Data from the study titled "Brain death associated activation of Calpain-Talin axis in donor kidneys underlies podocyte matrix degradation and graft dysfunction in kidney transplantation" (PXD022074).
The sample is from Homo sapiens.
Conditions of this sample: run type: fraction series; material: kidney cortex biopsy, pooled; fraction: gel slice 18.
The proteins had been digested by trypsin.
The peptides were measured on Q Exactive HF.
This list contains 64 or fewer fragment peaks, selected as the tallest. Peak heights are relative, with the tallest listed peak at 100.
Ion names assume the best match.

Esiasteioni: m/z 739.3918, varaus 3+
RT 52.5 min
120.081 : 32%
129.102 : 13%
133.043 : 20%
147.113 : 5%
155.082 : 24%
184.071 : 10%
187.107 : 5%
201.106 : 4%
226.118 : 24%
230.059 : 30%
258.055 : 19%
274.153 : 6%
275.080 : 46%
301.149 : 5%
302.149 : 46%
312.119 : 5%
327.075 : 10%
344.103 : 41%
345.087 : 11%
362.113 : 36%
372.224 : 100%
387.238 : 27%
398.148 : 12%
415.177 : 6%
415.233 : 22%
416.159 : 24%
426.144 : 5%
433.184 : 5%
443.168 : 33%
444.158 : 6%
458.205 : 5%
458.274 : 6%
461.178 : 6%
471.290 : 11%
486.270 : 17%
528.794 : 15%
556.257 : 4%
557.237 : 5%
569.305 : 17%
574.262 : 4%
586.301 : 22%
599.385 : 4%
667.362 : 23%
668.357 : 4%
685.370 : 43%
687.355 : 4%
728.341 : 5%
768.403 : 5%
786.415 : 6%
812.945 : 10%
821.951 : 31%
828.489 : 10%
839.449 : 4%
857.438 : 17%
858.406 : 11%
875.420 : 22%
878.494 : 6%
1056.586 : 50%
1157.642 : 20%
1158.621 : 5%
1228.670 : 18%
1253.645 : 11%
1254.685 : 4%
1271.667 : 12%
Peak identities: y1 147.113 | y3 372.224 | y4 471.290 | y5 599.385 | y7 828.489 | y9 1056.586 | y9(2+) 528.794 | y10 1157.642 | y11 1228.670 | y15(2+) 821.951 | y16(2+) 878.494 | b2 275.080 | b3 362.113 | b4 461.178 | b5 574.262 | b7 728.341 | b8 875.420 | y1-H2O 129.102 | y15-H2O(2+) 812.945 | b2-NH3 258.055 | b3-H2O 344.103 | b3-NH3 345.087 | b4-H2O 443.168 | b4-NH3 444.158 | b5-H2O 556.257 | b5-NH3 557.237 | a1 133.043 | a4 433.184 | int(PG) 155.082 | int(SV) 187.107 | int(PQ) 226.118 | int(NSV) 301.149 | int(PGF) 302.149 | int(LPGF) 415.233 | int(PMTQ) 458.205 | int(PGFIA) 486.270 | int(PMTQK) 586.301 | int(PMTQKV) 685.370 | imm(F) 120.081
Proposed sequence: C[Carbamidomethyl]NSVLPGFIATPMTQKVPQK
Confidence: 99%
Modifications: carbamidomethylation on C1; Molecular formula: C98H162N26O28S2; Share of listed intensity explained: 75%; Cleavages seen: 14 of 19; Order taken from the database: C1-N2, P6-G7, P12-M13, T14-Q15, P18-Q19